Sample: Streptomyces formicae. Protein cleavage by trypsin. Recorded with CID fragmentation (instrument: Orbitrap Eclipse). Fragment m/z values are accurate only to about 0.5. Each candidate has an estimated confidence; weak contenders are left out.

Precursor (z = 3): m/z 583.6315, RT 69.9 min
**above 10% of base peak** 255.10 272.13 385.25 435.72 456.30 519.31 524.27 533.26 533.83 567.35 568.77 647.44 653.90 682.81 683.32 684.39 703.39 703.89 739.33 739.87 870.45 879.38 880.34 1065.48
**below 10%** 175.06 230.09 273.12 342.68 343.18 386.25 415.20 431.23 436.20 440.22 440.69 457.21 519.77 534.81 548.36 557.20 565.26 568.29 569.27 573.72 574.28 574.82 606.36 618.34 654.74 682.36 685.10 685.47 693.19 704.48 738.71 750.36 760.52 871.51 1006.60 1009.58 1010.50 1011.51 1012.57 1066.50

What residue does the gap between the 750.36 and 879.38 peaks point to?
Subtraction gives 129.02, which matches the residue mass of glutamate (E) (129.04).

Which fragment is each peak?
175.06 y1 +R | 272.13 y2 +P | 385.25 y3 +L | 456.30 y4 +A | 342.68 y6++ +VE | 870.45 y7 +W | 435.72 y7++ | 606.36 b3 +[TMTpro]-DGE | 750.36 b5 +SG | 879.38 b6 +E | 440.22 b6++ | 1065.48 b7 +W | 533.26 b7++ | 647.44 b9++ +VE | 682.81 b10++ +A | 739.33 b11++ +L | 255.10 y2-NH3 | 567.35 y5-H2O | 431.23 b6-H2O++ | 524.27 b7-H2O++ | 386.25 y3 M+1 | 457.21 y4 M+1 | 871.51 y7 M+1 | 880.34 b6 M+1 | 1066.50 b7 M+1

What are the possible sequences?
[TMTpro]-DGESGEWVEALPR 0.99

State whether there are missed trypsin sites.
Zero missed sites.